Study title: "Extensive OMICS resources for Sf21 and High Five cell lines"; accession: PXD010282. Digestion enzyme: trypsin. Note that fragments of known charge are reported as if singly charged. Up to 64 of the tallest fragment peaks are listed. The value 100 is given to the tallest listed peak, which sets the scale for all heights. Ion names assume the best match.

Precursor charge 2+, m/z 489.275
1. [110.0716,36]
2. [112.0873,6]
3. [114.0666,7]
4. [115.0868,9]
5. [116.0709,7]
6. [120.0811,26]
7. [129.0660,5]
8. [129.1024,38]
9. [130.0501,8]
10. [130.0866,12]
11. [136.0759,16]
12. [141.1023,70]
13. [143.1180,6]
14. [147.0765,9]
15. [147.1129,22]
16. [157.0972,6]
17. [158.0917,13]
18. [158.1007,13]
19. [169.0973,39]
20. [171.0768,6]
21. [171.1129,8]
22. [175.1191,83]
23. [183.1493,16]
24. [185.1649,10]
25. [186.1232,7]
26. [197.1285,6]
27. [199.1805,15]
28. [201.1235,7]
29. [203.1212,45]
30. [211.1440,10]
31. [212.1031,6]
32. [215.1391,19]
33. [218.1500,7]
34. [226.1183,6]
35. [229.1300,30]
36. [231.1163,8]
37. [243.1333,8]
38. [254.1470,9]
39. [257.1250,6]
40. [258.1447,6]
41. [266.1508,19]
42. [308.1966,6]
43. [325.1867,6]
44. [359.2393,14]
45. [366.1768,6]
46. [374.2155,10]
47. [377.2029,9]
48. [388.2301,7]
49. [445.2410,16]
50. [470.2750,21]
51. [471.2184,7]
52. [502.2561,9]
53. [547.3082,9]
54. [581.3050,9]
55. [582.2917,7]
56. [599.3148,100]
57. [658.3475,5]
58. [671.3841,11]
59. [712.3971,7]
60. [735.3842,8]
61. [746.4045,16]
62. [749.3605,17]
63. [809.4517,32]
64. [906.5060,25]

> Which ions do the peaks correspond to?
{"y1": 147.11, "y4": 445.24, "y6": 599.31, "y7": 712.40, "y8": 809.45, "y9": 906.51, "b2": 169.10, "b3": 266.15, "y1-H2O": 129.10, "y1-NH3": 130.09, "y6-H2O": 581.31, "y6-NH3": 582.29, "a2": 141.10, "int. PPL": 308.20, "int. PGPN": 366.18}

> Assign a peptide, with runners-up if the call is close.
APPLPGPNSK [secure]